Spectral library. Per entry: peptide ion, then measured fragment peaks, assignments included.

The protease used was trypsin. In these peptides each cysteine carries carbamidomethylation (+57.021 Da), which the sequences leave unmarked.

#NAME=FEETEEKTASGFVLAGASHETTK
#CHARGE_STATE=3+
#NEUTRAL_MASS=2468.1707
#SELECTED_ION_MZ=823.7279
Peak m/z	intensity (%)	label
249.119	3	a2
349.203	1	y3
387.186	1	y7^2
406.155	2	b3
478.244	2	y4
605.771	1
615.303	3	y5
636.250	1	b5
670.292	2	b12-NH3^2
702.340	5	y6
719.320	4	b13-H2O^2
728.333	5	b13^2
738.861	1
765.288	2	b6
773.371	6	y7
784.877	2	b14^2
788.899	1	y16^2
830.393	21	y8
893.412	1
901.427	6
901.432	13	y9
917.970	2
1014.514	16	y10
1113.581	5	y11
1328.594	11	a12
1356.585	13	b12
1426.648	3
1455.655	10	b13
1492.685	3
1539.732	1
1549.730	3
1568.745	6	b14
1639.776	3	b15
1704.867	2	y17
2064.024	2	y20
2193.068	7	y21
2321.120	2
2433.145	2
2451.149	4
2469.170	100	prec
$$$$
Estimated confidence: very strong, 99%

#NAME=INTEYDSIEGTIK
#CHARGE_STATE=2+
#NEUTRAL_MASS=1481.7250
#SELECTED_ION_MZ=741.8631
Peak m/z	intensity (%)	label
101.963	3
216.091	4
228.128	18	b2
301.183	5	a3
311.166	9	b3-H2O
329.178	12	b3
330.168	3
355.117	4
373.133	3
396.189	3
415.202	3
418.261	18	y4
431.722	4	y8^2
440.207	7	b4-H2O
441.218	3
458.219	8	b4
508.199	4	int NTEY
547.303	7	y5
593.285	4
604.259	4	b5-NH3
619.293	12	y11-H2O^2
628.820	3
660.387	4	y6
661.396	5
676.321	15	y12-H2O^2
719.310	4
736.303	5	b6
747.422	26	y7
824.334	5
862.445	21	y8
862.469	3
1025.515	34	y9
1155.566	6
1237.584	20	y11-H2O
1255.597	23	y11
1351.625	28	y12-H2O
1369.639	9	y12
1447.702	9
1464.708	100
1482.728	80	prec
$$$$
Estimated confidence: very strong, 99%

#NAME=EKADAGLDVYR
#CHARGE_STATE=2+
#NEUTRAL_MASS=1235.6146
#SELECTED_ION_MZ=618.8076
Peak m/z	intensity (%)	label
287.130	12
298.177	10
329.181	28	b3
374.160	13
386.185	10
422.670	12
426.194	20	b4-H2O
437.243	12	y3
500.244	19
515.148	10
515.245	26	b5
518.890	10
552.271	46	y4
554.289	16	y10^2
566.307	10
566.764	30
572.222	10
574.704	11
595.226	17
600.801	23
601.294	17
609.304	13
609.828	14
610.272	20
610.293	21	prec-NH3^2
622.059	10
647.361	10	y5-H2O
647.870	23
649.334	11
661.350	12
721.349	10
722.378	78	y6
723.362	11
782.360	12	b8-H2O
793.416	31	y7
803.346	10
908.448	48	y8
972.388	12
979.485	100	y9
1218.603	98
$$$$
Estimated confidence: very strong, 99%